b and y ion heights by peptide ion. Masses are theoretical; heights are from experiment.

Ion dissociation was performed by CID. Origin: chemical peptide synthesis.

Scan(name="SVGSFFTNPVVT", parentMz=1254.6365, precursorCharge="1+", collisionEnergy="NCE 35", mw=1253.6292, mass_to_charge=[415.255, 529.298, 625.298, 630.346, 726.346, 777.414, 840.389, 924.483, 937.441, 1036.510, 1068.536, 1135.578], ab=[1, 3, 1, 2, 2, 4, 21, 2, 5, 18, 2, 100], ann=["y4", "y5", "b6", "y6", "b7", "y7", "b8", "y8", "b9", "b10", "y10", "b11"])

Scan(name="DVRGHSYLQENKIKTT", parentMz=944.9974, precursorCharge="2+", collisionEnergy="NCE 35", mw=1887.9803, mass_to_charge=[349.208, 371.204, 462.292, 565.284, 590.387, 593.286, 650.307, 652.316, 704.430, 714.355, 770.897, 815.379, 833.473, 834.944, 837.950, 885.468, 887.484, 928.464, 961.531, 1056.522, 1074.615, 1185.565, 1237.679, 1299.608, 1324.711, 1427.703, 1518.791, 1540.787], ab=[6, 2, 3, 4, 2, 1, 4, 2, 15, 16, 49, 8, 3, 54, 3, 26, 100, 12, 2, 11, 3, 17, 1, 6, 3, 14, 3, 16], ann=["y3", "b3", "y4", "b5", "y5", "b10^2+", "b11^2+", "b6", "y6", "b12^2+", "b13^2+", "b7", "y7", "b14^2+", "y14^2+", "b15^2+", "y15^2+", "b8", "y8", "b9", "y9", "b10", "y10", "b11", "y11", "b12", "y13", "b13"])

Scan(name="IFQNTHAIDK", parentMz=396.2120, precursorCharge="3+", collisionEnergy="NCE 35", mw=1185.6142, mass_to_charge=[147.113, 261.160, 262.140, 292.164, 342.687, 371.188, 389.218, 446.261, 463.738, 520.762, 537.272, 798.410], ab=[2, 26, 4, 1, 2, 3, 2, 7, 100, 5, 97, 2], ann=["y1", "b2", "y2", "y5^2+", "y6^2+", "b6^2+", "b3", "y4", "y8^2+", "b9^2+", "y9^2+", "y7"])

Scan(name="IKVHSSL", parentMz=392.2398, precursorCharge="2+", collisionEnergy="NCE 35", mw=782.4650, mass_to_charge=[132.102, 219.134, 242.186, 271.650, 283.176, 306.166, 326.692, 335.698, 341.255, 443.225, 478.314, 542.293, 565.346, 652.378, 670.388], ab=[12, 16, 24, 4, 2, 20, 40, 66, 11, 19, 54, 100, 11, 18, 54], ann=["y1", "y2", "b2", "y5^2+", "b5^2+", "y3", "b6^2+", "y6^2+", "b3", "y4", "b4", "y5", "b5", "b6", "y6"])

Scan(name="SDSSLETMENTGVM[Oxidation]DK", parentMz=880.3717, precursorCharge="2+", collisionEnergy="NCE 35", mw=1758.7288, mass_to_charge=[262.140, 409.175, 455.203, 490.214, 508.244, 565.265, 619.257, 666.313, 692.310, 720.305, 735.826, 779.342, 780.356, 836.856, 851.345, 909.398, 980.388, 1040.439, 1094.431, 1141.486, 1195.478, 1252.500, 1270.529, 1351.568, 1383.613, 1470.645, 1498.604, 1613.630], ab=[4, 31, 4, 11, 11, 42, 20, 35, 5, 16, 2, 13, 56, 4, 25, 76, 20, 56, 16, 100, 24, 15, 71, 16, 9, 2, 9, 5], ann=["y2", "y3", "y8^2+", "b5", "y4", "y5", "b6", "y6", "y12^2+", "b7", "y13^2+", "y14^2+", "y7", "y15^2+", "b8", "y8", "b9", "y9", "b10", "y10", "b11", "b12", "y11", "b13", "y12", "y13", "b14", "b15"])

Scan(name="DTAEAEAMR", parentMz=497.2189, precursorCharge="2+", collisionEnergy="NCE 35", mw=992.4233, mass_to_charge=[175.119, 217.082, 288.119, 289.142, 306.159, 353.663, 377.197, 389.182, 417.162, 439.705, 488.199, 506.239, 577.276, 617.241, 688.278, 706.319, 777.356, 819.319], ab=[11, 22, 9, 2, 21, 2, 37, 22, 41, 9, 38, 52, 100, 26, 16, 68, 80, 14], ann=["y1", "b2", "b3", "y5^2+", "y2", "y6^2+", "y3", "y7^2+", "b4", "y8^2+", "b5", "y4", "y5", "b6", "b7", "y6", "y7", "b8"])